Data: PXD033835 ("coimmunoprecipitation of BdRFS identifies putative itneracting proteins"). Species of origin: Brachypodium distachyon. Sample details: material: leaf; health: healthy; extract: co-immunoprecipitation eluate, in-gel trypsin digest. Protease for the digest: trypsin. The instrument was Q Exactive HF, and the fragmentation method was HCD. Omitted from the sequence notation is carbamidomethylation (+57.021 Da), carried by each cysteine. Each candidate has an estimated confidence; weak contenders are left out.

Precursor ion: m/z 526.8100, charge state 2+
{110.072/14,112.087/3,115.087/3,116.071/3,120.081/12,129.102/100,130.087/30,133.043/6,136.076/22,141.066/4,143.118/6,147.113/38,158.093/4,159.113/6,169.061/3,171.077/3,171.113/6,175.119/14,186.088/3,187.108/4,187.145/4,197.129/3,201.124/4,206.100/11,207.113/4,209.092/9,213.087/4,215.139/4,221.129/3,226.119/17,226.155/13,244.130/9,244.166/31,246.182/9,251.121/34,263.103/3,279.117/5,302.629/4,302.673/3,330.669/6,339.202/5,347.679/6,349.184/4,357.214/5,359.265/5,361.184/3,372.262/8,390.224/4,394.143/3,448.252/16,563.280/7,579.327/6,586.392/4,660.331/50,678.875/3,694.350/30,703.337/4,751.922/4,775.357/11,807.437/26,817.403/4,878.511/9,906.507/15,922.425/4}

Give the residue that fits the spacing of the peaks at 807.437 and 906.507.
The spacing comes out at 99.070. That corresponds to valine (V), residue mass 99.068.

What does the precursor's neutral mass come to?
Mass (neutral) 1051.605 Da, computed as (m/z − 1.00728) × 2.

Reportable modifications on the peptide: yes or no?
No, none.

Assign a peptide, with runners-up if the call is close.
1. LPRPDDLVK [0.95]

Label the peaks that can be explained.
129.102	y1-H2O
147.113	y1
130.087	y1-NH3
694.350	b6
807.437	b7
906.507	b8
878.511	a8
246.182	y2
347.679	b6++
579.327	b5
359.265	y3
112.087	immonium R-NH3
Probable second peptide in the scan: MFDPDVSSR (2+, m/z 527.24): y1 175.119, b2 279.117, y3 349.184, b3 394.143, y4 448.252, y5 563.280, y6 660.331, y7 775.357, y8 922.425